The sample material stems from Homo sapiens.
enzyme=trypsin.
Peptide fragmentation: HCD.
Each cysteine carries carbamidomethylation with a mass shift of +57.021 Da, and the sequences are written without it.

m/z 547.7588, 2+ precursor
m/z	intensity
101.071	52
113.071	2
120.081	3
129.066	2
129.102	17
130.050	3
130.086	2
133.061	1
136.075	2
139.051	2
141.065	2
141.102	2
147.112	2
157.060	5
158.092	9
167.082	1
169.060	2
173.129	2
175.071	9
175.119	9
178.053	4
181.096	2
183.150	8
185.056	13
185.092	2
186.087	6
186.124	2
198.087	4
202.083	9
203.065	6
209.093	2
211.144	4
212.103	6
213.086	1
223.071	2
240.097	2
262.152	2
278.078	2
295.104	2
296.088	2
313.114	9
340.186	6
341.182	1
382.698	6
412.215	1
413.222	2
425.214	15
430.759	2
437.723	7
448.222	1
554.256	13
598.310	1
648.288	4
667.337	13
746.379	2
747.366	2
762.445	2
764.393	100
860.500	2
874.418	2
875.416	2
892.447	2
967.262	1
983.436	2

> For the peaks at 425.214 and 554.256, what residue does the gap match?
A gap of 129.042 fits glutamate (E), residue mass 129.043.

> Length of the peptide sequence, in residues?
A total of 9 residues.

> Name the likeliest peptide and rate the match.
DSQPLEYSR
Match probability: 0.99
Next best: none found

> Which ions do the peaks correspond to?
175.12: y1, 262.15: y2, 425.21: y3, 554.26: y4, 667.34: y5, 764.39: y6, 382.70: y6^2, 892.45: y7, 203.07: b2, 158.09: y1-NH3, 746.38: y6-H2O, 747.37: y6-NH3, 875.42: y7-NH3, 437.72: y7-H2O^2, 185.06: b2-H2O, 313.11: b3-H2O, 175.07: a2, 183.15: int. PL-CO, 211.14: int. PL, 340.19: int. PLE, 101.07: immonium Q, 136.08: immonium Y

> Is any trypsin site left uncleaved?
None present.

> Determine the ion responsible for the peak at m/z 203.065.
m/z 203.065 is labelled b2, which refers to the first 2 residues (DS), charge 1+.